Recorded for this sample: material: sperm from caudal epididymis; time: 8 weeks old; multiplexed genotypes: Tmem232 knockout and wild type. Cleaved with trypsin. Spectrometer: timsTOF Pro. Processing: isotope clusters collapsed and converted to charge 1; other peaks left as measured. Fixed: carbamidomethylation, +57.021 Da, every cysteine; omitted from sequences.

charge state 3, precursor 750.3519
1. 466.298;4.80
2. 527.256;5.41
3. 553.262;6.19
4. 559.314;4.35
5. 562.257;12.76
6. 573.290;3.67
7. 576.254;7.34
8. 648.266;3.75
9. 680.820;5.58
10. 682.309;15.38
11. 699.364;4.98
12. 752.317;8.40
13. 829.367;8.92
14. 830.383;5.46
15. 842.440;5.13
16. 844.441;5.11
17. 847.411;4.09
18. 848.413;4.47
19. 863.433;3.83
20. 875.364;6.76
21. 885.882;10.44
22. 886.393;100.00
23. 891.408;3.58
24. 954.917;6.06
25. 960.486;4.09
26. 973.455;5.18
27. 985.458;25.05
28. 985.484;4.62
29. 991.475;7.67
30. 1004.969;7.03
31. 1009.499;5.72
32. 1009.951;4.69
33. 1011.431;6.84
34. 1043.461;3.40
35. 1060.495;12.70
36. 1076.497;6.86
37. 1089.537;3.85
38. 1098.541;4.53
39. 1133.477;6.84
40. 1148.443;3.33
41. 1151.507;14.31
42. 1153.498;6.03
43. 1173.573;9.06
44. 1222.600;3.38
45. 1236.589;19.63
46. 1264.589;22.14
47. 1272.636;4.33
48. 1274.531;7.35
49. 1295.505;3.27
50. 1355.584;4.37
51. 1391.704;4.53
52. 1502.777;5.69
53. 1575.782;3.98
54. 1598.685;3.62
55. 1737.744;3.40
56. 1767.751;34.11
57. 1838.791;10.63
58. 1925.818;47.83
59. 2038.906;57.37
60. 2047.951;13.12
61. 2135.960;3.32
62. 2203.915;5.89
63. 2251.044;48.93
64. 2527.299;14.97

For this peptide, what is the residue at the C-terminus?
K, lysine.

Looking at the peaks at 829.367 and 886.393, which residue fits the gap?
Difference 57.026, in line with glycine (G) (residue mass 57.021).

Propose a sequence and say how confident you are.
LNDKLDYECLVGFENEYK, 99%

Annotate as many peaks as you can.
- y4, 553.262
- b9++, 576.254
- y5, 682.309
- b6, 699.364
- y6, 829.367
- y7, 886.393
- b8-H2O, 973.455
- y8, 985.458
- b8, 991.475
- b17-NH3++, 1043.461
- y9, 1098.541
- b9-H2O, 1133.477
- b9, 1151.507
- a10, 1236.589
- b10, 1264.589
- y17, 2135.960

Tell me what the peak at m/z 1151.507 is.
The peak at m/z 1151.507 belongs to b9, i.e. the first 9 residues (LNDKLDYEC), charge 1+.

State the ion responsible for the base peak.
Peak m/z 886.393 -> y7: the last 7 residues (GFENEYK), charge 1+.